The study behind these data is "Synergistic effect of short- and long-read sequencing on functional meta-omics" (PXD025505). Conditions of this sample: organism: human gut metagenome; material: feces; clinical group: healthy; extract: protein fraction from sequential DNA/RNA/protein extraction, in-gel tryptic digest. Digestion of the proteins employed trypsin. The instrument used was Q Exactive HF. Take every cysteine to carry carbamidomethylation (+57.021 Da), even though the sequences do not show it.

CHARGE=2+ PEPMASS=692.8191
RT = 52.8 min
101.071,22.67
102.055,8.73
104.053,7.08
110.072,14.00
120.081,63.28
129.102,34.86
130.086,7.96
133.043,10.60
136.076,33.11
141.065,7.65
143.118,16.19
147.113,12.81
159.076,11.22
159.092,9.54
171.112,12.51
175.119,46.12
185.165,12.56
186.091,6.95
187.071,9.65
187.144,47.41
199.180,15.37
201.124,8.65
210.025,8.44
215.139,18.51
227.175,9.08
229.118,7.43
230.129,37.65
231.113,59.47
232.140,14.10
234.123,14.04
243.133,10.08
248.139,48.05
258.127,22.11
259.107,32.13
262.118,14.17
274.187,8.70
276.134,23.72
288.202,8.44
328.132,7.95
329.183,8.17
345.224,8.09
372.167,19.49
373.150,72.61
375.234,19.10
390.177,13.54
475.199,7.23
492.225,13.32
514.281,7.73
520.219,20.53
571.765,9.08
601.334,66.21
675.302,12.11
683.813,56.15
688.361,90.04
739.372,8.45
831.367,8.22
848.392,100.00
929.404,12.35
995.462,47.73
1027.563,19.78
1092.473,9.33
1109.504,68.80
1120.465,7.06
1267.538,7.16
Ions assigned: 175.119 = y1, 274.187 = y2, 375.234 = y3, 601.334 = y5, 688.361 = y6, 848.392 = y7, 995.462 = y8, 1109.504 = y9, 276.134 = b2, 390.177 = b3, 831.367 = y7-NH3, 1092.473 = y9-NH3, 258.127 = b2-H2O, 259.107 = b2-NH3, 372.167 = b3-H2O, 373.150 = b3-NH3, 520.219 = b4-NH3, 101.071 = a1, 248.139 = a2, 683.813 = prec-H2O^2+, 201.124 = int(TV), 234.123 = int(FN-CO), 262.118 = int(FN), 102.055 = E immonium, 120.081 = F immonium, 133.043 = C(cam) immonium
Top candidate: QFNFCSPETVR, probability 99%
PTMs: only the fixed ones | Elemental formula: C60H89N17O19S | Calculated mass: 1383.6241 Da | Intensity explained: 62% | Backbone bonds with an ion: 8 of 10 | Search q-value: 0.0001